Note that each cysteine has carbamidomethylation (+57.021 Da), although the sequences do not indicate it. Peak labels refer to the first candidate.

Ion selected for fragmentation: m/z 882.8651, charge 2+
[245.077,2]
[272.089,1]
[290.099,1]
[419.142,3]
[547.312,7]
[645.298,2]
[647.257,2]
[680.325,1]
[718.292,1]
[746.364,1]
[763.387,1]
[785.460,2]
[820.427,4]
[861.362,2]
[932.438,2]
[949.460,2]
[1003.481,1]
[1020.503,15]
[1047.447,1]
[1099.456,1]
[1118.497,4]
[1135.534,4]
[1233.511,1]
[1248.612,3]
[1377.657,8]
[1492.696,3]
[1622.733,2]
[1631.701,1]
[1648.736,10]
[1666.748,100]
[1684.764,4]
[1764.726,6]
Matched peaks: 645.298 y4 | 861.362 y6 | 1047.447 y7 | 1118.497 y8 | 1233.511 y9 | 290.099 b3 | 419.142 b4 | 647.257 b6 | 718.292 b7 | 547.312 y4-H3PO4 | 763.387 y6-H3PO4 | 949.460 y7-H3PO4 | 1020.503 y8-H3PO4 | 1135.534 y9-H3PO4 | 1248.612 y10-H3PO4 | 1377.657 y11-H3PO4 | 1492.696 y12-H3PO4 | 272.089 b3-H2O | 1764.726 precursor
Putative peptide: SSDELDAWTDFRS(ph)R, fairly confident, 90%; or SSDELDAWT(ph)DFRSR, doubtful, 5%
These differ only in where the modification sits.
Elemental formula: C71H106N21O30P; Calculated mass: 1763.7152 Da; Precursor mass error: +0.2 ppm; Bonds covered: 7 of 13; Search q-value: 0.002; From protein: Forkhead box protein O3 (FOXO3, O43524); Residues: 299-312; Taxon: Homo sapiens; Residues whose order the peaks leave open: S1-D3, T9-D10, F11-R14

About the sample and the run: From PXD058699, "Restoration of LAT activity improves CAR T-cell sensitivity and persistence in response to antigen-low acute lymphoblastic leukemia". Derived from Homo sapiens. Proteolysis: trypsin. Mass spectrometer used: Q Exactive HF-X. Charge deconvolution was applied to those fragments whose charge was readable.